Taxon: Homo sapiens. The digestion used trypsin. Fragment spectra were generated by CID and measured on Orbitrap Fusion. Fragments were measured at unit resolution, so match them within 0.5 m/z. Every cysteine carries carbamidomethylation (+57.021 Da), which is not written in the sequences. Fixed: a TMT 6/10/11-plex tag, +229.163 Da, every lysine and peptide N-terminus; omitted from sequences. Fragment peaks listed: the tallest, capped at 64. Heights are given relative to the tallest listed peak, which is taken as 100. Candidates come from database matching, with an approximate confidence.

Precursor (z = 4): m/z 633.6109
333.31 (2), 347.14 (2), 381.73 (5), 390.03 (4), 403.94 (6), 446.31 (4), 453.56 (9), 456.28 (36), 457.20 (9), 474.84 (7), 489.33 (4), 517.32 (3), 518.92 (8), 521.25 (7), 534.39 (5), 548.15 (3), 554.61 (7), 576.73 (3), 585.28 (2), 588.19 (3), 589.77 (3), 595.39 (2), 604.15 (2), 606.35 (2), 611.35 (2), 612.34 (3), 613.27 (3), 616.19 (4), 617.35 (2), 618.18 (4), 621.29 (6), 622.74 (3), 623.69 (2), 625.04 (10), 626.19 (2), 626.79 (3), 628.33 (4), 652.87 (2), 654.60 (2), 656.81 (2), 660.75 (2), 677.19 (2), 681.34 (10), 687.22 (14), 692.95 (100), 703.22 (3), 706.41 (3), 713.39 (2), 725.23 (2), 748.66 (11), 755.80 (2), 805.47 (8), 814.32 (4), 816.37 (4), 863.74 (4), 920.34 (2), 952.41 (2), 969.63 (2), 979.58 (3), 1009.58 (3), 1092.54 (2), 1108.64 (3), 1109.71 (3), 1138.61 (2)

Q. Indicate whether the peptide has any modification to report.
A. Negative.

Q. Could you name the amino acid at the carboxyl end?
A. Arginine (R).

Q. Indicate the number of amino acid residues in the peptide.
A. Number of residues: 21.

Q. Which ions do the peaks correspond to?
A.
456.28 → y4
1138.61 → y10
626.79 → y11^2+
748.66 → y14^2+
453.56 → b6^2+
518.92 → b7^2+
692.95 → b17^3+

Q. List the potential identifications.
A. RAHVIVMAATNRPNSIDPALR (99%)

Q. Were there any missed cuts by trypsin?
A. 1; cleavage was missed after R1.

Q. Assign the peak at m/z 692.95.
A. You are looking at b17^3+ at m/z 692.95, which corresponds to the first 17 residues (RAHVIVMAATNRPNSID), charge 3+.

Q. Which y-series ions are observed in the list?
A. y4, y10, y11 and y14.

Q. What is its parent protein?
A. Transitional endoplasmic reticulum ATPase (VCP, P55072), residues 338 to 358.